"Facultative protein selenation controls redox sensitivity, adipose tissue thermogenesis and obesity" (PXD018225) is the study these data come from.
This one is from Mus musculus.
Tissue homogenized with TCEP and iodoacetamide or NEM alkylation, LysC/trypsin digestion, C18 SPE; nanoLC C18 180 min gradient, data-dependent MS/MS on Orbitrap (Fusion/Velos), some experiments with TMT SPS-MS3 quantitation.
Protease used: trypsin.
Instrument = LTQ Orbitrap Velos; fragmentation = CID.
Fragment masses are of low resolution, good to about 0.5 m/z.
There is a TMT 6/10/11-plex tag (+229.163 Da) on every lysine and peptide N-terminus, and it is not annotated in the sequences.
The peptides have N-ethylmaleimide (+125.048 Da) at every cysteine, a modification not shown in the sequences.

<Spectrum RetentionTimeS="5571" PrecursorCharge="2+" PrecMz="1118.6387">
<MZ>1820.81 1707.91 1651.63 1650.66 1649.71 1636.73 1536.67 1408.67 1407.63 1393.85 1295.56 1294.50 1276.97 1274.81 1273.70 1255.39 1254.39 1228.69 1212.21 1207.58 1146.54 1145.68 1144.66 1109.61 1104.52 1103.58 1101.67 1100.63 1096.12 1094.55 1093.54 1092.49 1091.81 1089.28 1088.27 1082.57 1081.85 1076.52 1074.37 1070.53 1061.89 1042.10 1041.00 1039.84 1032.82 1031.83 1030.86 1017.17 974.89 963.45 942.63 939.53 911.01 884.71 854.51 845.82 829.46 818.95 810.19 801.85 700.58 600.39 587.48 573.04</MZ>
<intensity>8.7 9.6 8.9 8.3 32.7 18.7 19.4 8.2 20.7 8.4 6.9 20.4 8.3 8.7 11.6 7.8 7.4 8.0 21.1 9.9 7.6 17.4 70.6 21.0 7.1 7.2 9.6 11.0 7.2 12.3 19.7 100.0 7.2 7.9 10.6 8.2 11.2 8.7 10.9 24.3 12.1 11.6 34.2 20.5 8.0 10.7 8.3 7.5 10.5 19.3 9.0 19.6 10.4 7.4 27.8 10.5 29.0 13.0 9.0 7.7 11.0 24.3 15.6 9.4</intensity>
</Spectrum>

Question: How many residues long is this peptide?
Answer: The peptide is 16 residues long.

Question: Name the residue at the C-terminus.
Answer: Arginine (R).

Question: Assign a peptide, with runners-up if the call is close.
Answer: KLEISDEFSEAIGALR (0.99)

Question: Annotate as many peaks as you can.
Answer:
m/z 587.48: b1
m/z 600.39: y6
m/z 700.58: b2
m/z 818.95: b10++
m/z 829.46: b3
m/z 854.51: b11++
m/z 911.01: b12++
m/z 939.53: b13++
m/z 942.63: b4
m/z 963.45: y9
m/z 1092.49: y10
m/z 1093.54: y10 isotope
m/z 1109.61: precursor-H2O++
m/z 1144.66: b6
m/z 1145.68: b6 isotope
m/z 1207.58: y11
m/z 1273.70: b7
m/z 1274.81: b7 isotope
m/z 1294.50: y12
m/z 1295.56: y12 isotope
m/z 1407.63: y13
m/z 1408.67: y13 isotope
m/z 1536.67: y14
m/z 1636.73: b10
m/z 1649.71: y15
m/z 1650.66: y15 isotope
m/z 1707.91: b11
m/z 1820.81: b12

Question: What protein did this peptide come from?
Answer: EH domain-containing protein 2 (Ehd2, Q8BH64), residues 193 to 208.

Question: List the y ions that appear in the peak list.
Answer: y6, y9, y10, y11, y12, y13, y14 and y15.